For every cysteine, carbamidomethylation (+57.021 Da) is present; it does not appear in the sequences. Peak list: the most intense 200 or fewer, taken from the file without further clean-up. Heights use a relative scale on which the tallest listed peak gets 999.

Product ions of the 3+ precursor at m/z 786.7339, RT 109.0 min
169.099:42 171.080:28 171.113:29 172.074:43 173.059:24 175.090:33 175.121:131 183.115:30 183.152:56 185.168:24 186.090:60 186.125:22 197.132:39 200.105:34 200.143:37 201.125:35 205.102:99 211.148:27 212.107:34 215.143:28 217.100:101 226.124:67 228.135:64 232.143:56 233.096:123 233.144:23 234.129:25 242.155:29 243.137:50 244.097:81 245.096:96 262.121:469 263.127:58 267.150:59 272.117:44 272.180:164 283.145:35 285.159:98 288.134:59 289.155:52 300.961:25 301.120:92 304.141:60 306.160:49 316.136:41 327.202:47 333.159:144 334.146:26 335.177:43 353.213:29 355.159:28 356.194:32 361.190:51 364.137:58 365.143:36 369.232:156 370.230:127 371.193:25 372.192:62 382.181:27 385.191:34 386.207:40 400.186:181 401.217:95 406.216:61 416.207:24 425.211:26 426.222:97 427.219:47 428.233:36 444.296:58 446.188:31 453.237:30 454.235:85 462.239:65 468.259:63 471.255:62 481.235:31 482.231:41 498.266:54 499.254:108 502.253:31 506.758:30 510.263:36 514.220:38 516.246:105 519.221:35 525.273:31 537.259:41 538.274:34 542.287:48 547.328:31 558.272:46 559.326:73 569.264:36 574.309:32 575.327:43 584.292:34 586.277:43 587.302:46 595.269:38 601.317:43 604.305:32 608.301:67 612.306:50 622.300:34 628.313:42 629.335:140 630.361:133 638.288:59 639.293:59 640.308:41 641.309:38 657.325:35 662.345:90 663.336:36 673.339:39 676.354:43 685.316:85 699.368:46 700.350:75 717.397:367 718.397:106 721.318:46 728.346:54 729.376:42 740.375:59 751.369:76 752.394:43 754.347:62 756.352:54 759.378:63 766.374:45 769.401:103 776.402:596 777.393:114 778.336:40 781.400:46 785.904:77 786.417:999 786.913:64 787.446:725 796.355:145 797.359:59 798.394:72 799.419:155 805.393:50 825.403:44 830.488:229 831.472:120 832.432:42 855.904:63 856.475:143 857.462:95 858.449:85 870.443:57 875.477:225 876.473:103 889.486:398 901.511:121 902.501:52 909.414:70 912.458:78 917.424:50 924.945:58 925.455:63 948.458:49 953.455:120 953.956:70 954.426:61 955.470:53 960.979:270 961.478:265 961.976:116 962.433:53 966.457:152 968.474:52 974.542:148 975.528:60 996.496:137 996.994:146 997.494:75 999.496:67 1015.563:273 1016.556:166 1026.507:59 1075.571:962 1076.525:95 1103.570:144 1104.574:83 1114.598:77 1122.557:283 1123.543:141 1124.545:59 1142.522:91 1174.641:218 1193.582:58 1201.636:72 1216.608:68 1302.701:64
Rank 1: NGLACLACGPQLEVVNSITGER, probability 99%
Chemical formula: C97H164N30O34S2; Monoisotopic mass: 2357.1468 Da; Backbone bonds with an ion: 16 of 21; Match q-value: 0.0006; Source protein: Protein ELYS (AHCTF1, Q8WYP5); Order not shown by the fragments: C5-A7, C8-G9, P10-Q11, G20-E21
Peak assignments:
175.121 y1
361.190 y3
462.239 y4
575.327 y5
662.345 y6
776.402 y7
875.477 y8
974.542 y9
1103.570 y10
1122.557 y21^2
172.074 b2
285.159 b3
356.194 b4
700.350 b7
917.424 b9
1142.522 b11
759.378 y7-NH3
857.462 y8-H2O
858.449 y8-NH3
267.150 b3-H2O
876.473 y8 isotope
1104.574 y10 isotope

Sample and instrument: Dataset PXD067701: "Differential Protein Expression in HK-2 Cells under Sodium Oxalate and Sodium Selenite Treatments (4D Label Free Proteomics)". Sampled organism(s): Homo sapiens. The enzyme used for digestion was trypsin. MS instrument: Q Exactive | fragmentation: HCD.